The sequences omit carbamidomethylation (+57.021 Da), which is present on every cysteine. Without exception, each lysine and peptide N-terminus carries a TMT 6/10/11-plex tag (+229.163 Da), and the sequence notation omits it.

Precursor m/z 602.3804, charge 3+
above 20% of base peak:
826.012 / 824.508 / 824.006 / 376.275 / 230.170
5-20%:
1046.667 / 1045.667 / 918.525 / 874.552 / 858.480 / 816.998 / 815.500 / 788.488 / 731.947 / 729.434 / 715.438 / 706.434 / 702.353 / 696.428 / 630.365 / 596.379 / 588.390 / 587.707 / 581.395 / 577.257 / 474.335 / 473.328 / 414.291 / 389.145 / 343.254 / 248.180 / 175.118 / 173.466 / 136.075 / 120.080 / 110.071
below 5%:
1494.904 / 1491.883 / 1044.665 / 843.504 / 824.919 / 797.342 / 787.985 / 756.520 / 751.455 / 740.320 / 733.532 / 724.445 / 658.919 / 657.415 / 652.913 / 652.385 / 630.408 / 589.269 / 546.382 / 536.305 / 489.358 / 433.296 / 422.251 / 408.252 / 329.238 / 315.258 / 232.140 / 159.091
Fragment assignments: y1 376.275 | y2 733.532 | y4++ 474.335 | y6++ 588.390 | y7++ 652.913 | y8++ 696.428 | y9++ 731.947 | b1 343.254 | b2 414.291 | b4 630.365 | b5 729.434 | b6 858.480 | b9++ 715.438 | b9-H2O++ 706.434 | a1 315.258 | a3 473.328 | prec-H2O+++ 596.379 | tag ion 230.170
Sequence: LASEVETLKK (very strong, 99%)
Formula: C73[13C]12H148N15[15N]3O23
Error: -4.7 ppm
Explained intensity: 31%
Bonds covered: 8 of 9
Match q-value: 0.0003
Species: Chaetomium thermophilum
Measured neutral mass: 1804.119 Da
Residues whose order the peaks leave open: T7-L8

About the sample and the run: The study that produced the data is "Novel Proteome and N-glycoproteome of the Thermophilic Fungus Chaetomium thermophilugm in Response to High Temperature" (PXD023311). Material from Thermochaetoides thermophila was analysed. Conditions of this sample: strain: CGMCC 3.17990; material: mycelium; medium: CCM medium; time: 3 days growth; temperature: 30, 50 and 55 °C mixed in one TMT set; fraction: 8. Digestion was done with trypsin. Fragmentation was carried out by HCD, with Q Exactive Plus as the instrument.